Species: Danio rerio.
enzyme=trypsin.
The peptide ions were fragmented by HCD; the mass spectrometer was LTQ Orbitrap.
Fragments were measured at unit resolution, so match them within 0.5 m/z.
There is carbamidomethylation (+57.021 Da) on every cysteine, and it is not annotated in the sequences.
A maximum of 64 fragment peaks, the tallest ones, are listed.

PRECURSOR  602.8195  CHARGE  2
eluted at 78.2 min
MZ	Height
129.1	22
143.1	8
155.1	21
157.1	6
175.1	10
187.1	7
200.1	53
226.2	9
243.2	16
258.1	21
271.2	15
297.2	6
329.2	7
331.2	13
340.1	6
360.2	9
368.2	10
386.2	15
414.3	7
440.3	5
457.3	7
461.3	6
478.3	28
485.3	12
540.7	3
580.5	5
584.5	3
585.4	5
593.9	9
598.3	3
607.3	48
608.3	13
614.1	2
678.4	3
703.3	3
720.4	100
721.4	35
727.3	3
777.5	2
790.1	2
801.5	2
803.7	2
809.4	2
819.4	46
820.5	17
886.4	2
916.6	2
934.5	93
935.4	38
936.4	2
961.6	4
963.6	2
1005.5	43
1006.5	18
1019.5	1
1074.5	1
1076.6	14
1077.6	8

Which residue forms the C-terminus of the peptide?
Residue: arginine (R).

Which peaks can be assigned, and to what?
720.4 → y6
934.5 → y8
200.1 → b3
607.3 → y5
819.4 → y7
1005.5 → y9
935.4 → y8 isotope
721.4 → y6 isotope
478.3 → y4
129.1 → b2
1006.5 → y9 isotope
820.5 → y7 isotope
243.2 → a4
386.2 → b5
271.2 → b4
1076.6 → y10
608.3 → y5 isotope
331.2 → y3
485.3 → b6
368.2 → b5-H2O
175.1 → y1
593.9 → parent-H2O++
1077.6 → y10 isotope
457.3 → a6
157.1 → y1-H2O
461.3 → y4-NH3
598.3 → b7
703.3 → y6-NH3
727.3 → b8
801.5 → y7-H2O

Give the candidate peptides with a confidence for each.
1. GAAADVIEFGVR - high, 99%

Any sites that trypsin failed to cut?
No.